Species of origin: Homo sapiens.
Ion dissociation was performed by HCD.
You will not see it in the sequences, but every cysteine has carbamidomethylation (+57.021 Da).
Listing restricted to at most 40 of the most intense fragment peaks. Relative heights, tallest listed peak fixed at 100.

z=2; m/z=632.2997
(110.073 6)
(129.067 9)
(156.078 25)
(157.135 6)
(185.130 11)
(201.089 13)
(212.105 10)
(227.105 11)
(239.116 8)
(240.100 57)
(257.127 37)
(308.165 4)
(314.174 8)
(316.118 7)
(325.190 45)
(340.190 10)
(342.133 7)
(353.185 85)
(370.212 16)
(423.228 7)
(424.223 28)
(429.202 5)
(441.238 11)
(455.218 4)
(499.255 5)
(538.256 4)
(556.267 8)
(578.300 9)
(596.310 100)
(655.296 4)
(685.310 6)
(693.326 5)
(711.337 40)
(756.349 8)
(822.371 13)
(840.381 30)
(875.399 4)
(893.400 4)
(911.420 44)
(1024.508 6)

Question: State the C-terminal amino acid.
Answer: H, histidine.

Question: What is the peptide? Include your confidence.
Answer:
1) (pyro)-QQIAEDPELTH - 99%

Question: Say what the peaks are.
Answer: Imm-H (110.07) | y_1 (156.08) | IA-CO internal (157.14) | IA internal (185.13) | AE internal (201.09) | a_2 (212.11) | PE internal (227.11) | y_2-H2O (239.12) | b_2 (240.10) | y_2 (257.13) | IAE internal (314.17) | AED internal (316.12) | a_3 (325.19) | PEL internal (340.19) | EDP internal (342.13) | b_3 (353.19) | y_3 (370.21) | b_4 (424.22) | IAED internal (429.20) | PELT internal (441.24) | DPEL internal (455.22) | y_4 (499.26) | y_5-H2O (578.30) | y_5 (596.31) | y_6-H2O (693.33) | y_6 (711.34) | y_7-H2O (822.37) | y_7 (840.38) | y_8 (911.42) | y_9 (1024.51)

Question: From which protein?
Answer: Ras-related protein Rab-23 (RAB23, Q9ULC3), residues 175 to 185.

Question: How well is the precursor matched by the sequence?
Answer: Calculated m/z: 632.2962; error: +5.5 ppm.